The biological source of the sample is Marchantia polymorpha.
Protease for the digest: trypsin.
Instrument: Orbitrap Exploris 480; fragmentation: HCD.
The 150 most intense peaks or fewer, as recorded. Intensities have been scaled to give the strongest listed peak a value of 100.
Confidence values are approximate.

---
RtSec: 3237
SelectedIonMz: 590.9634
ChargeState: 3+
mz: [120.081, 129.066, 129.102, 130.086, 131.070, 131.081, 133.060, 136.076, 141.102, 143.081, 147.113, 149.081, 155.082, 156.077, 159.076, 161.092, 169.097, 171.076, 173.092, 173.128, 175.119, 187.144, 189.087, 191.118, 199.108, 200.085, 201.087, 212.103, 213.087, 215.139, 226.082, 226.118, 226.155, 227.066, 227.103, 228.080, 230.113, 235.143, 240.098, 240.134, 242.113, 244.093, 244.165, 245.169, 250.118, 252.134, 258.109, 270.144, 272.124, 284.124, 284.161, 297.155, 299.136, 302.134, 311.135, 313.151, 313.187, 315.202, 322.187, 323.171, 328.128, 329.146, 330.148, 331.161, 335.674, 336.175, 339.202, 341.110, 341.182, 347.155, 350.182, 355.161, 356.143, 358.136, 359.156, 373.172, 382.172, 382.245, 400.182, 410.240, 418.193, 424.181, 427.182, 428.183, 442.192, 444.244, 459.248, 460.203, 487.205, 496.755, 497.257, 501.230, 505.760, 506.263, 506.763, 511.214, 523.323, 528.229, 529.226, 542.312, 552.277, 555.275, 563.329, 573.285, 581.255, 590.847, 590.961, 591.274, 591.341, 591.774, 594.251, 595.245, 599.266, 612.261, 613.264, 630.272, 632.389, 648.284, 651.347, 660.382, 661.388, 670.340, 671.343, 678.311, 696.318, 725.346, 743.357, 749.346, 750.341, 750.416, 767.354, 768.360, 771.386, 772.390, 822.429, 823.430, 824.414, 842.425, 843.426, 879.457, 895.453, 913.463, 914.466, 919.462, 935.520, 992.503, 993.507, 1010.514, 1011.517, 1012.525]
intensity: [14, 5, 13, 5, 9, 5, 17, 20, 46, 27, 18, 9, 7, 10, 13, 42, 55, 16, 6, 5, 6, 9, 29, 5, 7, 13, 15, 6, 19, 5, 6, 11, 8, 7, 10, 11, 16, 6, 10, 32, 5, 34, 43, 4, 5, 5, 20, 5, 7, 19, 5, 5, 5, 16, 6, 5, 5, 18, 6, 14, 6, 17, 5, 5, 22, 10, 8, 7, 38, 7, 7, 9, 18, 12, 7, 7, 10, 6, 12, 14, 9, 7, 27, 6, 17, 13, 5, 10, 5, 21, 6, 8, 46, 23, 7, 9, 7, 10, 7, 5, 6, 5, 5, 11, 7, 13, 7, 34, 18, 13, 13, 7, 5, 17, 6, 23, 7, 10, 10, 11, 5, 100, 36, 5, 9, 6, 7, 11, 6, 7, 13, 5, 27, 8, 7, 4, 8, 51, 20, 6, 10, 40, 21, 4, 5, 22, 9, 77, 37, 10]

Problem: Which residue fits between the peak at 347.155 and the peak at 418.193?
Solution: With a residue mass of 71.037, alanine (A) matches the gap of 71.038.

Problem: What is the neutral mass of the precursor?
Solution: 1769.868 Da, from (m/z − 1.00728) × 3.

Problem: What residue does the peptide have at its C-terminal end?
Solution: K, lysine.

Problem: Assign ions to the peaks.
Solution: y1 +K 147.113, y2 +P 244.165, y3 +A 315.202, y4 +E 444.244, y5 +E 573.285, y6 +P 670.340, y6^2+ 335.674, y7 +T 771.386, y8 +A 842.425, y9 +A 913.463, y10 +P 1010.514, y10^2+ 505.760, b2 +ST 189.087, b4 +SA 347.155, b5 +A 418.193, b7 +ET 648.284, y1-H2O 129.102, y1-NH3 130.086, y2-H2O 226.155, y5-H2O 555.275, y8-H2O 824.414, y9-H2O 895.453, y10-H2O 992.503, y10-H2O^2+ 496.755, b2-H2O 171.076, b3-H2O 258.109, b4-H2O 329.146, b5-H2O 400.182, b6-H2O 529.226, b7-H2O 630.272, b8-H2O 743.357, a2 161.092, precursor^3+ 590.961, internal SA-CO 131.081, internal PA-CO 141.102, internal AA 143.081, internal AT-H2O 155.082, internal SA 159.076, internal PA 169.097, internal AT 173.092, internal TI-CO 187.144, internal TP 199.108, internal AE 201.087, internal SAA-H2O 212.103, internal TI 215.139, internal PE 227.103, internal SAA 230.113, internal PAA 240.134, internal ATP-H2O 252.134, internal ATP 270.144, internal AAE 272.124, internal AET-H2O 284.124, internal AET 302.134, internal TSAA 331.161, internal PAAT 341.182, internal PEE 356.143, internal SAAE 359.156, internal AAET 373.172, internal PEEA 427.182, y2 iso1 245.169, b4-H2O iso1 330.148, y6^2+ iso1 336.175, internal PEEA iso1 428.183, y10-H2O^2+ iso1 497.257, y10^2+ iso1 506.263, y10^2+ iso2 506.763, y6 iso1 671.343, y7 iso1 772.390, y8 iso1 843.426, y9 iso1 914.466, y10-H2O iso1 993.507, y10 iso1 1011.517, y10 iso2 1012.525

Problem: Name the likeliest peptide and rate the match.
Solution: STSAAETIPAATPEEAPK
Probability correct: 0.99

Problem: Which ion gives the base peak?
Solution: Identity of m/z 670.340: y6 - the last 6 residues (PEEAPK), charge 1+.

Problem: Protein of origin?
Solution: CRAL-TRIO domain-containing protein (AXG93_1838s1060, A0A176WI20), residues 36 to 53; number of other genes with the same peptide: 1.

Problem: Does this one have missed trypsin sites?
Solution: There are none.